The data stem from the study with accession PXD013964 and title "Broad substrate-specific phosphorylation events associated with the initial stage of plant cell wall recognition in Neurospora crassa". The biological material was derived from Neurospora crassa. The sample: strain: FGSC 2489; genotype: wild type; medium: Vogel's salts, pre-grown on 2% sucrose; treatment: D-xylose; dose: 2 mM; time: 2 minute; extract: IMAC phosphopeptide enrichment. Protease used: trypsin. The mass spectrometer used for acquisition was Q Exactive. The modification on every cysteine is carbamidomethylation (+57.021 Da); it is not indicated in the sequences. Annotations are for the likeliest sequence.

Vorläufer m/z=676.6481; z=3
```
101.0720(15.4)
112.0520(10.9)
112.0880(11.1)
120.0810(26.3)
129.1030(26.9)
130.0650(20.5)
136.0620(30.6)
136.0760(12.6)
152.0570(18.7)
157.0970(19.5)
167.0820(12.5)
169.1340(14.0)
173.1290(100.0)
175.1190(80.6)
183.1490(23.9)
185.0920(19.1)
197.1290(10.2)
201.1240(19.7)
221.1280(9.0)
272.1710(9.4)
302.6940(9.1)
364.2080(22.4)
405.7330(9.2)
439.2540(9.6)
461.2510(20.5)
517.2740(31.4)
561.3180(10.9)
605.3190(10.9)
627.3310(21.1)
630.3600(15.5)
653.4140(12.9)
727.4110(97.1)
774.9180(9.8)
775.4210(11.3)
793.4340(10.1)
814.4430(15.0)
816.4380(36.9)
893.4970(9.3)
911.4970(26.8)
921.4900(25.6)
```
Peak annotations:
175.1190,y1
517.2740,y4
630.3600,y5
727.4110,y6
364.2080,y6++
814.4430,y7
911.4970,y8
201.1240,b2
774.9180,y14-H3PO4++
173.1290,a2
157.0970,int(PS-CO)
167.0820,int(PS-H2O)
185.0920,int(PS)
101.0720,imm. Q
112.0880,imm. R-NH3
775.4210,y14-H3PO4++ iso1
Possible identities:
* SLT[Phospho]GNRLS[Phospho]QPSPIQVDR (fairly confident)
* S[Phospho]LTGNRLS[Phospho]QPSPIQVDR (doubtful)
These differ only in where the modification sits.
Mods: phosphorylation on T3 and phosphorylation on S8
Elemental formula: C78H136N26O33P2
Mass error: -0.7 ppm
Matched intensity: 56%
Cleavages seen: 7 of 16
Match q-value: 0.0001
Measured neutral mass: 2026.922 Da
Residues the ladder does not order: S1-L2, T3-Q9, Q14-D16